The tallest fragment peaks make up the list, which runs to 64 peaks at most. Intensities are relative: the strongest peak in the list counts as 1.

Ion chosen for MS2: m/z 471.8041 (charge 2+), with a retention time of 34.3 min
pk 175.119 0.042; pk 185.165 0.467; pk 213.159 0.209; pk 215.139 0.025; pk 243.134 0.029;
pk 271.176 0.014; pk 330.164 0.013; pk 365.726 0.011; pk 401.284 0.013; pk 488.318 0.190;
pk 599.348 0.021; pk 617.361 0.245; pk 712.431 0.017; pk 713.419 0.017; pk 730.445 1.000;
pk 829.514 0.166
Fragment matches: 175.119 [y1 +R] | 401.284 [y3 +LL] | 488.318 [y4 +S] | 617.361 [y5 +E] | 730.445 [y6 +L] | 365.726 [y6²⁺] | 829.514 [y7 +V] | 213.159 [b2 +IV] | 271.176 [y2-NH3] | 599.348 [y5-H2O] | 712.431 [y6-H2O] | 713.419 [y6-NH3] | 185.165 [a2] | 215.139 [int LE-CO] | 243.134 [int LE] | 330.164 [int LES]
Candidate sequences: {"IVLESLLR": "99%"}
PTMs: none; Formula: C43H79N11O12; Monoisotopic mass: 941.5910 Da; Error: +2.8 ppm; Matched intensity: 100%; Bond coverage: 6 of 7; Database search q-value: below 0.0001; Protein: Aconitate hydratase (Amuc_0904, B2UQK1); Order not fixed by the main ion series: none

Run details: The analysed material came from Akkermansia muciniphila ATCC BAA-835. The sample: strain: MucT (ATCC BAA-835); material: cells; medium: basal medium; treatment: vehicle control; time: 21 h. Digestion: trypsin. Recorded with HCD fragmentation (instrument: Orbitrap Exploris 480).